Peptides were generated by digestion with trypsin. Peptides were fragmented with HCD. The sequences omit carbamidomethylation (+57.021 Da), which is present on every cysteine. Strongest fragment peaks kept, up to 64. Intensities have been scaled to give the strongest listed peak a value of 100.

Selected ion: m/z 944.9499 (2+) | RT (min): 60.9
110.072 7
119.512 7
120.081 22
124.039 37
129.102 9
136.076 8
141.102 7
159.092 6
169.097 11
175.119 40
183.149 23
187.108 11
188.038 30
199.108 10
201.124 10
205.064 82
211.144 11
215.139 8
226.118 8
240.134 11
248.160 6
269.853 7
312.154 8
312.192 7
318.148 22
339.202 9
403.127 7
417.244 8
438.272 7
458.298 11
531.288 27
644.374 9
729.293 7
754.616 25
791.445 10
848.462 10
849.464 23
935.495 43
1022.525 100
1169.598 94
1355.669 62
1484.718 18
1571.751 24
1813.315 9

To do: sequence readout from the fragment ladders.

The precursor at m/z 944.9499, charge 2+, has a neutral mass of 1887.885 Da.

y ions, from the C-terminus, starting at water plus a proton (19.018):
y1 175.119: +156.101 = R
y3 417.244: +242.125 = a gap that fits E + L/I, or K + N (order open)
y4 531.288: +114.044 = N
y5 644.374: +113.086 = L/I
y6 791.445: +147.071 = F
y7 848.462: +57.017 = G
y8 935.495: +87.033 = S
y9 1022.525: +87.030 = S
y10 1169.598: +147.073 = F
y11 1355.669: +186.071 = W
y12 1484.718: +129.049 = E
y13 1571.751: +87.033 = S
Step from the last y ion to MH+: 317.14 = a gap, not read here

The b ions, taken from the N-terminus, build up from a proton (1.007):
b2 205.064: +204.057 = a gap that fits G + M(+15.99) (order open)
b3 318.148: +113.084 = L/I

What the steps support is {204.057}LSEWFSSGFLN{242.125}R; they leave the rest open. Mass does not tell L from I, so L stands for either.

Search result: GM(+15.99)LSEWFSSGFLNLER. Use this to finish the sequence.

- GM(+15.99): calculated 204.057, observed 204.057
- LE: calculated 242.127, observed 242.125
Peptide mass: 1887.883 Da (calculated).

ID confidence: confident, 99%
What each peak is: imm. F (120.081); imm. W (159.092); y1 (175.119); internal LS (201.124); b2 (205.064); b3 (318.148); y3 (417.244); y4 (531.288); y5 (644.374); y6 (791.445); y7 (848.462); y8 (935.495); y9 (1022.525); y10 (1169.598); y11 (1355.669); y12 (1484.718); y13 (1571.751)